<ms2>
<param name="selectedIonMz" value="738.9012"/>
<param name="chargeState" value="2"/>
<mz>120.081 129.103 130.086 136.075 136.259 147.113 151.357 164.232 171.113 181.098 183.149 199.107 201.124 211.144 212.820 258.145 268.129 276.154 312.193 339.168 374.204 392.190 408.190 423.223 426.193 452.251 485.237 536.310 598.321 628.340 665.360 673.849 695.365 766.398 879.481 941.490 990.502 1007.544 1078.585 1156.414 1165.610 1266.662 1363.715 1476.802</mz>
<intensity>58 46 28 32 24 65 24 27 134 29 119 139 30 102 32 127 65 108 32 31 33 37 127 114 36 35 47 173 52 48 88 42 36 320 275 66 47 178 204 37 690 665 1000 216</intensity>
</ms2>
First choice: IPTSAQLTELFEK
Certainty: firm, 99%
Could also be: none
Mods: none
Molecular formula: C67H109N15O22
Intensity explained: 89%
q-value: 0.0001
Precursor neutral mass: 1475.788 Da
Assigned peaks: imm. F (120.081); y1-H2O (129.103); y1-NH3 (130.086); y1 (147.113); int PT-CO (171.113); int PT-H2O (181.098); a2 (183.149); int PT (199.107); b2 (211.144); y2-H2O (258.145); y2 (276.154); b3 (312.193); y3 (423.223); b5-H2O (452.251); int PTSAQ (485.237); y4 (536.310); b6 (598.321); y5 (665.360); y12-NH3^2+ (673.849); y6 (766.398); y7 (879.481); b9 (941.490); y8-NH3 (990.502); y8 (1007.544); y9 (1078.585); y10 (1165.610); y11 (1266.662); y12 (1363.715); prec (1476.802)

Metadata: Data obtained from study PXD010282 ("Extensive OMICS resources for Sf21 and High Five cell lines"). Species listed for the study: Spodoptera frugiperda and Trichoplusia ni. The sample: strain: High Five; material: cells; extract: tryptic peptides, high pH reversed-phase prefractionated; method: MaxQuant Andromeda peak list, HCD FTMS. Digestion enzyme: trypsin. Fragment m/z values are singly charged equivalents where a charge could be assigned, and as recorded otherwise.